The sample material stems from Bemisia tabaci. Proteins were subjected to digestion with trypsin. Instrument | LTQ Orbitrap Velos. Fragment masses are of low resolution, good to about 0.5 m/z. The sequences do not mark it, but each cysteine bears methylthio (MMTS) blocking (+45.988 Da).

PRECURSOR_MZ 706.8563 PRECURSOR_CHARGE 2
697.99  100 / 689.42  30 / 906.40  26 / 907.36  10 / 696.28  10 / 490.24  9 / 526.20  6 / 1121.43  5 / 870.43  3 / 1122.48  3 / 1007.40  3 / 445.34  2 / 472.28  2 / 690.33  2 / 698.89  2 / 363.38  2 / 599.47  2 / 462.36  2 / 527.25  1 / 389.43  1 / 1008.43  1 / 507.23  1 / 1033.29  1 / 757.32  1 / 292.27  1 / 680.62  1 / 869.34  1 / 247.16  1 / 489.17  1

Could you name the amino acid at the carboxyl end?
K = lysine.

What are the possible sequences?
QYNTPIGLYSEK (near certain)

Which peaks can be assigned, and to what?
ion	m/z
y(3)	363.38
y(4)	526.20
y(6)	696.28
y(8)	906.40
y(9)	1007.40
y(10)	1121.43
b(4)-H2O	489.17
b(4)-NH3	490.24
b(8)-NH3	870.43
a(6)	689.42
parent-H2O(2+)	697.99
y(4) M+1	527.25
y(8) M+1	907.36
y(9) M+1	1008.43
y(10) M+1	1122.48

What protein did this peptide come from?
Zasp-like motif domain-containing protein (BEMITA_LOCUS12184, A0A9P0AMC1), residues 75 to 86.

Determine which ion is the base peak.
The peak at m/z 697.99 belongs to parent-H2O(2+), i.e. the whole peptide after loss of water.